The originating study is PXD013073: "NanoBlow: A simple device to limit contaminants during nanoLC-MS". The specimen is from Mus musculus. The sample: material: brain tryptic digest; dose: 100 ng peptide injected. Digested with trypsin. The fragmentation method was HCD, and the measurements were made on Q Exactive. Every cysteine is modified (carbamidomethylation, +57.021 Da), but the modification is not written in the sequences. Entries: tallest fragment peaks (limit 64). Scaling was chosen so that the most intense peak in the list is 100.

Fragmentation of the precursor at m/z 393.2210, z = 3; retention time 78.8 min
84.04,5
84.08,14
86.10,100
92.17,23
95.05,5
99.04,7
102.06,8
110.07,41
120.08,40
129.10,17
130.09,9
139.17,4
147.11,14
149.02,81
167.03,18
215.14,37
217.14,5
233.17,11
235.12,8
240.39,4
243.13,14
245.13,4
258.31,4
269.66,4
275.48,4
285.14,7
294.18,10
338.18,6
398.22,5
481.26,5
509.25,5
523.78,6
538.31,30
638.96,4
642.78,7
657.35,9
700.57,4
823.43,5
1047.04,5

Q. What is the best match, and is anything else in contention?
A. LELFHPFFK
Posterior probability: 0.99
Lower-ranked matches: none found

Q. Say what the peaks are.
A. imm(E-H2O) 84.04 | imm(K-NH3) 84.08 | imm(L/I) 86.10 | imm(E) 102.06 | imm(H) 110.07 | imm(F) 120.08 | y1-H2O 129.10 | y1-NH3 130.09 | y1 147.11 | a2 215.14 | PF-CO internal 217.14 | HP internal 235.12 | b2 243.13 | PF internal 245.13 | y4^2 269.66 | FH internal 285.14 | y2 294.18 | y5^2 338.18 | LFH internal 398.22 | y8-H2O^2 523.78 | y4 538.31

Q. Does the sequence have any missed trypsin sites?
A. Count: 0.

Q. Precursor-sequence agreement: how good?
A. Theoretical m/z = 393.2183, thus error = +6.8 ppm.

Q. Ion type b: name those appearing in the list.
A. b2.

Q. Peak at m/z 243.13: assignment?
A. Ion: b2. m/z: 243.13. Corresponds to the first 2 residues (LE), charge 1+.